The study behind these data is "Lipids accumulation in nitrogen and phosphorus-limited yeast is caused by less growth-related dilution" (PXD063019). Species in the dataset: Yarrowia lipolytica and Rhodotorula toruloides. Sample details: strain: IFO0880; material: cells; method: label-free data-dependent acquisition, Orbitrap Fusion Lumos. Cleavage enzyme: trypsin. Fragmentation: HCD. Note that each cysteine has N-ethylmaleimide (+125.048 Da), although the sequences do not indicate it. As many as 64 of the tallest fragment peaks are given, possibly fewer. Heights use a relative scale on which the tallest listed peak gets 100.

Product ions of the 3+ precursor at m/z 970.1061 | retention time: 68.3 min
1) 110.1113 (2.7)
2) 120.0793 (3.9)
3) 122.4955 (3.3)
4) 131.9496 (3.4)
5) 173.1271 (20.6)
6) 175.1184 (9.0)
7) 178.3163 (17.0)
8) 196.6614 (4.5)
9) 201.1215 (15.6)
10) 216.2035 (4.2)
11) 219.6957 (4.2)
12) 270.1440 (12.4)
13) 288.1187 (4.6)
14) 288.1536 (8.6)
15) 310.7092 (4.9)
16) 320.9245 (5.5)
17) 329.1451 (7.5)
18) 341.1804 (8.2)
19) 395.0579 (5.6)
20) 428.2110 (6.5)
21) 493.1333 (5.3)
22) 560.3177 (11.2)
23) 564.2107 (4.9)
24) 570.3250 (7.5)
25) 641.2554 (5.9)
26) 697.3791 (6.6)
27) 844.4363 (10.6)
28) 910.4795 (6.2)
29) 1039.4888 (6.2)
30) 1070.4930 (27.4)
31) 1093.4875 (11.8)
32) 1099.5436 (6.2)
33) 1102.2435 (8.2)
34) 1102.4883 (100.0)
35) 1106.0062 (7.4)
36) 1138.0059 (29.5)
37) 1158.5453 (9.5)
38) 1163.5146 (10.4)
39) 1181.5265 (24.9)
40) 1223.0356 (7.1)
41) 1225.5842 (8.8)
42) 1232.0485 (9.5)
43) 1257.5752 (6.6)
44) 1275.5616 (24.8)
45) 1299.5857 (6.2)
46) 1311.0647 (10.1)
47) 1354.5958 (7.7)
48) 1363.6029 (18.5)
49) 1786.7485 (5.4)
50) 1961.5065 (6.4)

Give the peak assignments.
120.0793 imm(F)
173.1271 a(2)
175.1184 y(1)
201.1215 b(2)
270.1440 b(3)-H2O
288.1536 b(3)
341.1804 b(4)-H2O
428.2110 b(5)-H2O
560.3177 y(5)
641.2554 int(PCSVE)
697.3791 y(6)
844.4363 y(7)
1070.4930 y(19)-CH4SO^2
1093.4875 y(19)-H2O^2
1102.4883 y(19)^2
1106.0062 y(20)-CH4SO^2
1138.0059 y(20)^2
1163.5146 y(10)
1181.5265 y(21)^2
1223.0356 y(22)-H2O^2
1232.0485 y(22)^2
1275.5616 y(23)^2
1311.0647 y(24)^2
1354.5958 y(25)^2
1363.6029 y(12)

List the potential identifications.
SLSASTSAPCSVESLAEGM[Oxidation]DFHGTINR
Posterior probability: 99%
Lower-ranked matches: none in contention

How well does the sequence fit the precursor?
Against the calculated m/z of 970.1078, the error is -1.7 ppm.